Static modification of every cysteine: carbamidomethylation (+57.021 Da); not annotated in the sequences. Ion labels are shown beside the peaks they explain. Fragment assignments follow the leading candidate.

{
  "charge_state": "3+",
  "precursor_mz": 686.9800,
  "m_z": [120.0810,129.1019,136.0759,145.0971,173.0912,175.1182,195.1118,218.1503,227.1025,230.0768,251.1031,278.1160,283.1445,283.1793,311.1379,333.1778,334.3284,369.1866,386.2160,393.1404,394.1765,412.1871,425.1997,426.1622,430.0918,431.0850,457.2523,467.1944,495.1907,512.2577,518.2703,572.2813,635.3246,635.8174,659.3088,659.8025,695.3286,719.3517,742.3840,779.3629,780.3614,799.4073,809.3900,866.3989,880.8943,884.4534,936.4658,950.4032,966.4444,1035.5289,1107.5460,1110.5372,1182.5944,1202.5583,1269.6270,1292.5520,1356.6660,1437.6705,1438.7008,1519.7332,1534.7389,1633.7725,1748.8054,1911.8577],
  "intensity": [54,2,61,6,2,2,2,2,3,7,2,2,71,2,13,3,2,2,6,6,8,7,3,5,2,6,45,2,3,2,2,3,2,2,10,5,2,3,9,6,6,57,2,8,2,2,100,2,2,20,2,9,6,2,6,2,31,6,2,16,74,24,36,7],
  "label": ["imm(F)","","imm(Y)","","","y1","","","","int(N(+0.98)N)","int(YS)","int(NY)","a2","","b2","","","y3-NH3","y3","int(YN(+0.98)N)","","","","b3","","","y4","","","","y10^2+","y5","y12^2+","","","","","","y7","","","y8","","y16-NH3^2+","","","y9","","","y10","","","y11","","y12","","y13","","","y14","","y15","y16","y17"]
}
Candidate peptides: {"FYN(+0.98)NYSSFVHGGLDAPNR": "highly likely, 95%"}
PTMs: deamidation on N3; Molecular formula: C93H127N25O29; Precursor mass error: -2.4 ppm; Intensity explained: 75%; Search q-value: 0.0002; Stretches of unproven order: G12-L13, P16-N17

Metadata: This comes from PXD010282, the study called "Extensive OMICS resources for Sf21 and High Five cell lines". The study covers Spodoptera frugiperda and Trichoplusia ni. Recorded for this sample: strain: High Five; material: cells; extract: tryptic peptides, high pH reversed-phase prefractionated; method: MaxQuant Andromeda peak list, HCD FTMS. For digestion, trypsin was used. Fragments with a clear isotope pattern were recalculated as singly charged ions.